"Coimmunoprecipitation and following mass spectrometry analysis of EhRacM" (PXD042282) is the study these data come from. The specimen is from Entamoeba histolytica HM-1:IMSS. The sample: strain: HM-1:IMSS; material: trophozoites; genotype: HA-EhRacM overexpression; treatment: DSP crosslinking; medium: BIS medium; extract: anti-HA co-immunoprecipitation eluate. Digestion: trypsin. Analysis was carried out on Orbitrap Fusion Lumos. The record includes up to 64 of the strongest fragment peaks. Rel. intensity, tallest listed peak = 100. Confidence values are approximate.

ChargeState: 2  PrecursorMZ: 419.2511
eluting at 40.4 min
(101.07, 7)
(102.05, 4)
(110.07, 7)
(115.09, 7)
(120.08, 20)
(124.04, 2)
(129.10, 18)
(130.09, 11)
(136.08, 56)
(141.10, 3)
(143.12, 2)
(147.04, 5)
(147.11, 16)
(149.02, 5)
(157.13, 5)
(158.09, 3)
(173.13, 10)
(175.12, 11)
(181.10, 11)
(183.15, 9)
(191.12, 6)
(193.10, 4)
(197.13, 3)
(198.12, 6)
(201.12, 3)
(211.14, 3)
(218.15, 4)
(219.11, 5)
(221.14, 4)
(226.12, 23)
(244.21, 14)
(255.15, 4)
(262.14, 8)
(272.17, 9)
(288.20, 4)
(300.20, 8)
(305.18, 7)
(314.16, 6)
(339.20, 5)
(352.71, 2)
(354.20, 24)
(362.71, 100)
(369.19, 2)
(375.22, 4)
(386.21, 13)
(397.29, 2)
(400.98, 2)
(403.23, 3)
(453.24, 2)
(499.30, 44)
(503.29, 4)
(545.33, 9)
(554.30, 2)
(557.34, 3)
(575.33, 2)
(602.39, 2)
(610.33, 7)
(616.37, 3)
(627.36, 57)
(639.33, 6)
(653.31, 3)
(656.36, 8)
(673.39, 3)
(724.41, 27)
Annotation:
- imm(Q), 101.07
- y1-NH3, 158.09
- y1, 175.12
- a2, 183.15
- internal-PQ-CO, 198.12
- b2, 211.14
- internal-PQ, 226.12
- y2-NH3, 255.15
- y2, 272.17
- b3, 339.20
- y6-NH3^2+, 354.20
- y6^2+, 362.71
- y3-NH3, 369.19
- y3, 386.21
- internal-PQIN, 453.24
- y4, 499.30
- y5-NH3, 610.33
- y5, 627.36
- y6, 724.41
Putative peptide: LPQINPR
Reliability: secure, 99%
Chemical formula: C37H64N12O10; Intensity explained: 53%; Cleavages seen: 6 of 6